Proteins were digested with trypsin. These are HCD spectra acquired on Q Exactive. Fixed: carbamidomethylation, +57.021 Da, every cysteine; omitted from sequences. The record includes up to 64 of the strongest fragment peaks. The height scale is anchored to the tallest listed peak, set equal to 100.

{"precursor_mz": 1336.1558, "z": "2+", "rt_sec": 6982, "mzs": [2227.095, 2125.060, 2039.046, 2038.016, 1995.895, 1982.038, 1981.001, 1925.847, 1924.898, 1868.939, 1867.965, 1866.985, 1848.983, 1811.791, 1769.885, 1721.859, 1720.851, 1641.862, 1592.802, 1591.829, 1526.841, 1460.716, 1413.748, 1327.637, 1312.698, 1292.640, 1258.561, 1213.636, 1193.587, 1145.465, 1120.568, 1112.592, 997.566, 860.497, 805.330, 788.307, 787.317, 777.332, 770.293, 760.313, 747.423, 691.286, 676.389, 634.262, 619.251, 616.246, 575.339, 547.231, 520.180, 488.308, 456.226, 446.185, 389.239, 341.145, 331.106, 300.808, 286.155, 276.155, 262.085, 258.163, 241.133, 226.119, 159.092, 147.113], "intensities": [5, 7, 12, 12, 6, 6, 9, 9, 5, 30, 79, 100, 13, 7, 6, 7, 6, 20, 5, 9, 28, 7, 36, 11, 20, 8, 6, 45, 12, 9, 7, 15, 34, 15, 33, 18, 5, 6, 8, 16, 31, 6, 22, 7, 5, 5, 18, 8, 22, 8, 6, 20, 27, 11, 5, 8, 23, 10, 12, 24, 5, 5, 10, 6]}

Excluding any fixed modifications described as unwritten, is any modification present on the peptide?
No modifications to list.

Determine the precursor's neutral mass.
With 1.00728 as the proton mass, (m/z − 1.00728) × 2 = 2670.297 Da.

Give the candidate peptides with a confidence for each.
WVCTSGNPQDLTVTDHLATSVLEK
ID confidence: 0.99

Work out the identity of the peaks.
147.11 -> y1, 276.16 -> y2, 389.24 -> y3, 488.31 -> y4, 575.34 -> y5, 676.39 -> y6, 747.42 -> y7, 860.50 -> y8, 997.57 -> y9, 1112.59 -> y10, 1213.64 -> y11, 1312.70 -> y12, 1413.75 -> y13, 1526.84 -> y14, 1641.86 -> y15, 1866.99 -> y17, 1981.00 -> y18, 2038.02 -> y19, 2125.06 -> y20, 1193.59 -> y22++, 286.16 -> b2, 446.19 -> b3, 547.23 -> b4, 634.26 -> b5, 691.29 -> b6, 805.33 -> b7, 1145.47 -> b10, 1258.56 -> b11, 1811.79 -> b16, 1924.90 -> b17, 1995.90 -> b18, 1848.98 -> y17-H2O, 616.25 -> b5-H2O, 787.32 -> b7-H2O, 788.31 -> b7-NH3, 258.16 -> a2, 777.33 -> a7, 1327.64 -> p-NH3++, 226.12 -> PQ internal, 262.09 -> CT internal, 341.15 -> PQD internal, 159.09 -> Imm-W

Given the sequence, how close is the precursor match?
The m/z should be 1336.1552 in theory, so the error is +0.4 ppm.

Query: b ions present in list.
b2, b3, b4, b5, b6, b7, b10, b11, b16, b17 and b18.